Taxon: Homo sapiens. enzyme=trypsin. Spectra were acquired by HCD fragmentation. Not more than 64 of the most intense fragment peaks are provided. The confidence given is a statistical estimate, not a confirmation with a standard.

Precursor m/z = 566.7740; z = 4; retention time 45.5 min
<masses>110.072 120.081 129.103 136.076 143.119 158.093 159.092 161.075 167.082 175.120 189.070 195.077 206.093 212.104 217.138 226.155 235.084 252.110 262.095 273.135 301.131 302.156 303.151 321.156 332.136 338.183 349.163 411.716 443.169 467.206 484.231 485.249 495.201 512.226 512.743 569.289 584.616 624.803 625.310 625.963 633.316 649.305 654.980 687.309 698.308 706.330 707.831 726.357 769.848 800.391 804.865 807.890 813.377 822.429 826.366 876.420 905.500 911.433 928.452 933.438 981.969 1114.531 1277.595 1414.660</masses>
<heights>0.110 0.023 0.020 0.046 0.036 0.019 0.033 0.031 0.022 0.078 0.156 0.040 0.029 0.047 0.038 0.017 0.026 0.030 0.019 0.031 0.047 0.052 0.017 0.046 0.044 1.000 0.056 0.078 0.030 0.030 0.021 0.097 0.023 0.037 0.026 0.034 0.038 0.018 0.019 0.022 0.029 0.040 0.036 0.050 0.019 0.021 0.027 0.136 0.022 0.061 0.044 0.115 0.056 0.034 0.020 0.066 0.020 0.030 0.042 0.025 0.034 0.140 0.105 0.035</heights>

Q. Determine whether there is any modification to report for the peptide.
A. Nope.

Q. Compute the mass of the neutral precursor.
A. 2263.067 Da, the result of (m/z minus 1.00728) times 4.

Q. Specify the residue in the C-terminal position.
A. The residue is arginine (R).

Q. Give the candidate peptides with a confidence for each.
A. MGLPNHYWQLSDVNRDYR (confidence 99%)

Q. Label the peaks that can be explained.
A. imm H at 110.072, imm Y at 136.076, y1-NH3 at 158.093, imm W at 159.092, a2 at 161.075, y1 at 175.120, b2 at 189.070, int PN at 212.104, int NH at 252.110, int HY-CO at 273.135, int HY at 301.131, b3 at 302.156, y2-NH3 at 321.156, y2 at 338.183, int PNH at 349.163, y6^2 at 411.716, int DVNR at 485.249, int PNHY at 512.226, y8^2 at 512.743, y9^2 at 569.289, y13^3 at 584.616, y10-NH3^2 at 624.803, y10-NH3^2 iso1 at 625.310, y10^2 at 633.316, y15^3 at 654.980, int PNHYW at 698.308, y5-NH3 at 706.330, y11^2 at 726.357, y12^2 at 807.890, b7 at 813.377, y6 at 822.429, int PNHYWQ at 826.366, y13^2 at 876.420, y14^2 at 933.438, y15^2 at 981.969

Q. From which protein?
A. Phosphatidylinositol-3-phosphate phosphatase MTMR7 (MTMR7, Q9Y216), residues 139 to 156.